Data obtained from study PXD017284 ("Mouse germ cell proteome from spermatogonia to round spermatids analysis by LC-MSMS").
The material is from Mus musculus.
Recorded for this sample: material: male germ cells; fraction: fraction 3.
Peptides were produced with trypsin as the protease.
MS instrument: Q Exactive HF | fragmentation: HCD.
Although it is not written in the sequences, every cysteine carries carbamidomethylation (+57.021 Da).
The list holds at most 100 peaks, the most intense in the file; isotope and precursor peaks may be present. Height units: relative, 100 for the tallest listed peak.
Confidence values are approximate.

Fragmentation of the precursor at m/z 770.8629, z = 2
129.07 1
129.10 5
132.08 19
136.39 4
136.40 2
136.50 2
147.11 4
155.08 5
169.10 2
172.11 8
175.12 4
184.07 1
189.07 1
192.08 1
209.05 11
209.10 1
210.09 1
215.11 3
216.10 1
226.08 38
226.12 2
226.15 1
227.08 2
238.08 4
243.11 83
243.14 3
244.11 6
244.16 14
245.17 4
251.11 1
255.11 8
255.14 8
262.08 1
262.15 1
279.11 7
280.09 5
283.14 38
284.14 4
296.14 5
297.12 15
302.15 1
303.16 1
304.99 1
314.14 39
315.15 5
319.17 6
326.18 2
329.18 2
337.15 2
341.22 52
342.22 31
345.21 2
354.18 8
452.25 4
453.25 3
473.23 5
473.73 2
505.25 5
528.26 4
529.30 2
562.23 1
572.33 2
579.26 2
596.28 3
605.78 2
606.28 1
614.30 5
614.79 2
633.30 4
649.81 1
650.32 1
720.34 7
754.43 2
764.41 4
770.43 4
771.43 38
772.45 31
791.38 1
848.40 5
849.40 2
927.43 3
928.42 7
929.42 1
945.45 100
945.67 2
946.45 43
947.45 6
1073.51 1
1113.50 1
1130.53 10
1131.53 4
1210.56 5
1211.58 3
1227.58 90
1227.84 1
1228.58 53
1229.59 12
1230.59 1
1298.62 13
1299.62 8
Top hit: NQAPGQPGASQWGSR, 99%
Formula: C64H97N23O22
Mass error: -4.3 ppm
Explained intensity: 69%
Bond coverage: 13 of 14
Source protein: DAZ-associated protein 1 (Dazap1, Q9JII5)
Protein positions: 195-209
Organism: Mus musculus
Neutral mass: 1539.711 Da
Order not fixed by the main ion series: N1-Q2
Interpreted peaks: internal GA = 129.07; internal PG = 155.08; internal AP = 169.10; y1+ = 175.12; a2+ = 215.11; internal SQ = 216.10; b2-NH3+ = 226.08; internal QP = 226.12; b2-NH3+ isotope = 227.08; b2+ = 243.11; b2+ isotope = 244.11; y2+ = 262.15; internal PGQ = 283.14; internal PGQ isotope = 284.14; b3-H2O+ = 296.14; b3-NH3+ = 297.12; b3+ = 314.14; b3+ isotope = 315.15; y3+ = 319.17; internal QAPG = 354.18; y9++ = 473.23; y9++ isotope = 473.73; y4+ = 505.25; y10-H2O++ = 528.26; b6+ = 596.28; y12-NH3++ = 605.78; y12-NH3++ isotope = 606.28; y12++ = 614.30; y12++ isotope = 614.79; y5+ = 633.30; y13++ = 649.81; y13++ isotope = 650.32; y6+ = 720.34; y7+ = 791.38; y8+ = 848.40; y8+ isotope = 849.40; y9-H2O+ = 927.43; y9-NH3+ = 928.42; y9-NH3+ isotope = 929.42; y9+ = 945.45; y9+ isotope = 946.45; y9+ 2nd isotope = 947.45; y10+ = 1073.51; y11-NH3+ = 1113.50; y11+ = 1130.53; y11+ isotope = 1131.53; y12-NH3+ = 1210.56; y12+ = 1227.58; y12+ isotope = 1228.58; y12+ 2nd isotope = 1229.59; y12+ 3rd isotope = 1230.59; y13+ = 1298.62; y13+ isotope = 1299.62